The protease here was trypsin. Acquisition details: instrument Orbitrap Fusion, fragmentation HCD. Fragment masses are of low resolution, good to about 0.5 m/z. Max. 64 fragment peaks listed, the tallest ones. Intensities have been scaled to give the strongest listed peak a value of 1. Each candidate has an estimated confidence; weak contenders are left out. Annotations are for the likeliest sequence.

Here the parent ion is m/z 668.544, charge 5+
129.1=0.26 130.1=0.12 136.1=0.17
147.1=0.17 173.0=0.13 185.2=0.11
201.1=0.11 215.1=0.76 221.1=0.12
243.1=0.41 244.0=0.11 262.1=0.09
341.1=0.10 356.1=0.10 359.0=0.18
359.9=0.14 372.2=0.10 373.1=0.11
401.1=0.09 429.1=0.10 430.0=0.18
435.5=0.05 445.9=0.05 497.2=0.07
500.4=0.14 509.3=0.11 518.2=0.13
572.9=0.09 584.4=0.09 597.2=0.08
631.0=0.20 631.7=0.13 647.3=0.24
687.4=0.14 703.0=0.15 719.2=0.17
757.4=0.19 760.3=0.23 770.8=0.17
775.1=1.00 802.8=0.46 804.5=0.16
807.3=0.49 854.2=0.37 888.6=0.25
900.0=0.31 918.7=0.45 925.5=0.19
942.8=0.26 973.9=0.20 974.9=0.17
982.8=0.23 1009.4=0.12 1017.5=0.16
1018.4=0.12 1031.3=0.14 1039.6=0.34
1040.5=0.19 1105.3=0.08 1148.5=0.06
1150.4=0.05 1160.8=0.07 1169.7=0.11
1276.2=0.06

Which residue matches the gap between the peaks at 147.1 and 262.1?
Spacing 115.0 -> aspartate (D), residue mass 115.0.

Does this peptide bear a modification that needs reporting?
No, there is none to report.

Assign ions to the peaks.
129.1 → y1-H2O
147.1 → y1
215.1 → a2
243.1 → b2
262.1 → y2
372.2 → y3-H2O
373.1 → y3-NH3 or a4
401.1 → b4
445.9 → b8-H2O++
497.2 → b5-NH3
509.3 → y8++
518.2 → y4
647.3 → y5
760.3 → y6
775.1 → b20+++
802.8 → y13++
854.2 → y21+++
888.6 → y7
900.0 → y22+++
925.5 → b16++
942.8 → y23+++
1009.4 → y25+++
1017.5 → y8
1018.4 → y8 isotope
1039.6 → b18++
1148.5 → y9
1150.4 → y19-H2O++

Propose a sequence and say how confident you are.
IEASLQHEITRLTNENLDLMEQLEKQDK
Probability: 0.99

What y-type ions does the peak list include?
y1, y2, y4, y5, y6, y7, y8, y9, y13, y21, y22, y23 and y25.

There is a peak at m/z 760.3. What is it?
It is y6 at m/z 760.3: the last 6 residues (LEKQDK), charge 1+.

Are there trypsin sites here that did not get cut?
Cleavage was missed after R11 and K25, for a total of 2.